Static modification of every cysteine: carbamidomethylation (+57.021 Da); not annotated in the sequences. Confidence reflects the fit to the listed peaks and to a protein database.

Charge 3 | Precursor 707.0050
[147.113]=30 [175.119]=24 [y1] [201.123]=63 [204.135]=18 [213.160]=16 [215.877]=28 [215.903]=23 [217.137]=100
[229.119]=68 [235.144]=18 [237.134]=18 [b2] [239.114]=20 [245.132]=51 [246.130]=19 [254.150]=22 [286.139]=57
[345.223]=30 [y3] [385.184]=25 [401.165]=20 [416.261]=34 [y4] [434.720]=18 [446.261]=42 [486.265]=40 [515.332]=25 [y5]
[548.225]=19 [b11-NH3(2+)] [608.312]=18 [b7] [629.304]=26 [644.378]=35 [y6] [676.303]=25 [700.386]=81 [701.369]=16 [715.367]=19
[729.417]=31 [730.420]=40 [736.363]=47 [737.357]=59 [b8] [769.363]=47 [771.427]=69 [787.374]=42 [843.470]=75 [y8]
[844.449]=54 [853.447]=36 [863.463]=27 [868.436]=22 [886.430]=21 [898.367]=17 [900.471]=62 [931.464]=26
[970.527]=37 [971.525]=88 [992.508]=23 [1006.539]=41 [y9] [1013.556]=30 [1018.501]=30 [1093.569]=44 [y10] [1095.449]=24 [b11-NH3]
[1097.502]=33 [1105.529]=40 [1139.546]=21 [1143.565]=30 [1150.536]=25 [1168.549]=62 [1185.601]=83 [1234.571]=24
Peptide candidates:
1. HVAAASAECQSYAQEVAGLR with an M+1 precursor (confidence 85%)
2. HVAAASAECQ[+0.9840]SYAQEVAGLR (confidence 5%)
Either deamidation, or the instrument picked a heavier isotope.
Formula: C88H140N28O31S; Backbone bonds with an ion: 11 of 19; Species: Bos taurus; Measured neutral mass: 2117.993 Da (M+1 peak)

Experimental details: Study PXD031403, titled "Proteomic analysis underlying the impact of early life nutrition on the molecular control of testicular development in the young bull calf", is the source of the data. The specimen is from Bos taurus. Sample conditions: material: testes parenchyma. Digest: trypsin. Fragment spectra were generated by HCD and measured on Q Exactive.